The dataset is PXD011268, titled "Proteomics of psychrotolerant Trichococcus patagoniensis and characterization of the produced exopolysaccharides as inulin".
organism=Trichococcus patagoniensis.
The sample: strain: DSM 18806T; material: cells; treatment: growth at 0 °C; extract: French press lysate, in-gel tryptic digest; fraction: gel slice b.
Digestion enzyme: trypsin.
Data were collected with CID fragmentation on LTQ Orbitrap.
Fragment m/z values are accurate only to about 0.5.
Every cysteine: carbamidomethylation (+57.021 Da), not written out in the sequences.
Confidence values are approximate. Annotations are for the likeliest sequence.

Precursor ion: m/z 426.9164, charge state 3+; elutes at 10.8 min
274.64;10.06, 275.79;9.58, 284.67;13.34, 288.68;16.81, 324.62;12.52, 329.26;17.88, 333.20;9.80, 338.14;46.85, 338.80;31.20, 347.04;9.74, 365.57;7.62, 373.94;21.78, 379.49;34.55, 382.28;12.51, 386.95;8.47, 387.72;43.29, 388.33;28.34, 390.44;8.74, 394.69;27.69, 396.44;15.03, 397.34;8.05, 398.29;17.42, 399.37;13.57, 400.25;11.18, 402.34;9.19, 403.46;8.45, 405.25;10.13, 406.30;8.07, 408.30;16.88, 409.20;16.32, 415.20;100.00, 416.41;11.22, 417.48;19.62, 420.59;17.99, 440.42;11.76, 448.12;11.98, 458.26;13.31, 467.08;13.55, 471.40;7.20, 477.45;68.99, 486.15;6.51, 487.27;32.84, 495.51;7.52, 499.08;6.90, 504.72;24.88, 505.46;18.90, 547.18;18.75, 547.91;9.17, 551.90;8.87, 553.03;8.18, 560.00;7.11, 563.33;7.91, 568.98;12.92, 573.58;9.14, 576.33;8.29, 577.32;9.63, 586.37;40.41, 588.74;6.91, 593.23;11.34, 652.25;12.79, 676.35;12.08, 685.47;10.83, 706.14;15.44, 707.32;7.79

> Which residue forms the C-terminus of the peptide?
That is arginine (R).

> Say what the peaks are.
329.26	y3
487.27	y5
586.37	y6
685.47	y7
387.72	b7-H2O²⁺
576.33	b5-H2O or y11²⁺

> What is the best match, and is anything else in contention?
QKSHIVVGTPGR (95%)

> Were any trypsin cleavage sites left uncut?
The sequence shows 1: after K2.

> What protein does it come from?
ATP-dependent RNA helicase DbpA (dbpA, A0A2T5IB93), residues 121 to 132.